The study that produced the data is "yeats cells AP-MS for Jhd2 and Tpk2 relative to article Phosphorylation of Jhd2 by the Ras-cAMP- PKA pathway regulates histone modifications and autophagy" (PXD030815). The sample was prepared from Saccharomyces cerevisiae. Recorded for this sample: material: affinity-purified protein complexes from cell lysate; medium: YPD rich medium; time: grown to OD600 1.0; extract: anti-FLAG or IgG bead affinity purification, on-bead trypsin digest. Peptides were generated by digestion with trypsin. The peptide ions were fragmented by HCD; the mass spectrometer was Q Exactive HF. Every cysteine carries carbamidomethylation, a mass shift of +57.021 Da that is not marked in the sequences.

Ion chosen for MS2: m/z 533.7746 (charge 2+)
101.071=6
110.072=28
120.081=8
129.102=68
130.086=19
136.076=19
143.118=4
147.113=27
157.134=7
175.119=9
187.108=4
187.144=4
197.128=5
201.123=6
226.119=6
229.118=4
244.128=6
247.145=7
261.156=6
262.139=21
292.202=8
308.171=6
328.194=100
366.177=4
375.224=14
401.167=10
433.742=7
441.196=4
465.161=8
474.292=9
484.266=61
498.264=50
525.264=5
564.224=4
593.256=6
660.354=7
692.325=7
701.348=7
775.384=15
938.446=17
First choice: KYDADVLDK (0.99)
Mods: none
Molecular formula: C47H75N11O17
Calculated mass: 1065.5342 Da
Precursor error: +0.4 ppm
Share of listed intensity explained: 42%
Cleavages seen: 7 of 8
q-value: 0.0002
Order taken from the database: A4-D5
Peaks accounted for: 129.102 -> y1-18, 130.086 -> y1-17, 136.076 -> Imm-Y, 147.113 -> y1, 244.128 -> y2-18, 262.139 -> y2, 375.224 -> y3, 401.167 -> int(DADV), 465.161 -> int(YDAD), 474.292 -> y4, 525.264 -> p-17^2+, 593.256 -> b5, 660.354 -> y6, 692.325 -> b6, 775.384 -> y7, 938.446 -> y8